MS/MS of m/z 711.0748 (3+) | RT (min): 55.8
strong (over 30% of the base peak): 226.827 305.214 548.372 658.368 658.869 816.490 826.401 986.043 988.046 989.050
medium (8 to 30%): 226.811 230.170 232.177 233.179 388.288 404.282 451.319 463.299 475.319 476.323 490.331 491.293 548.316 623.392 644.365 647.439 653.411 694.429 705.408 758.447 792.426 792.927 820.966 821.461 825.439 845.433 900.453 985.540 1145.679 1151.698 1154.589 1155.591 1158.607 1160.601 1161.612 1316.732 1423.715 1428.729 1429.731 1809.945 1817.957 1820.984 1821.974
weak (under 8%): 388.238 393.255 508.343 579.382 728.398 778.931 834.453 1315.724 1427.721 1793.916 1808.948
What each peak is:
* 305.21 = tag ion
* 451.32 = y1
* 463.30 = a1
* 491.29 = b1
* 548.32 = b2
* 548.37 = y2
* 653.41 = y7 2+
* 658.37 = b6 2+
* 658.87 = b6 2+ 13C
* 792.43 = b9 2+
* 792.93 = b9 2+ 13C
* 816.49 = y5
* 820.97 = y10 2+
* 821.46 = y10 2+ 13C
* 826.40 = b4
* 1315.72 = b6
* 1316.73 = b6 13C
Peptide candidates:
1) (tmtpro)-WGYDGK(tmtpro)PGNPK(tmtpro) [very strong]
Mods: a TMTpro tag on the N-terminus, a TMTpro tag on K6 and a TMTpro tag on K11
Elemental formula: C80[13C]21H154N18[15N]6O25
Mass error: -0.8 ppm
Matched intensity: 40%
Cleavages seen: 6 of 10
Protein: Putative outer membrane protein (Bd3059, Q6MIT9)
Residues: 104-114
Species: Bdellovibrio bacteriovorus
Observed mass: 2130.203 Da
Order not shown by the fragments: Y3-D4, G5-K6, P7-N9

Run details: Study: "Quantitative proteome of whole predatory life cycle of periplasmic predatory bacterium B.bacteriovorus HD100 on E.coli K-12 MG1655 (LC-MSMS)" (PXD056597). The analysed material came from Bdellovibrio bacteriovorus HD100. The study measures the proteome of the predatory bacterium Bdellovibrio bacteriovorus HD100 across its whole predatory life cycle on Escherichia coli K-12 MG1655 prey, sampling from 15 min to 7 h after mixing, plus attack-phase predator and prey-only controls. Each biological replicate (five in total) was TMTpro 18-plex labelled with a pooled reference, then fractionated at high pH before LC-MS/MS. Experimental condition: strain: HD100 and K-12 MG1655; material: cell pellet; genotype: wild type; medium: Ca/HEPES buffer. Peptides were produced with trypsin as the protease. Data acquired on Orbitrap Fusion Lumos.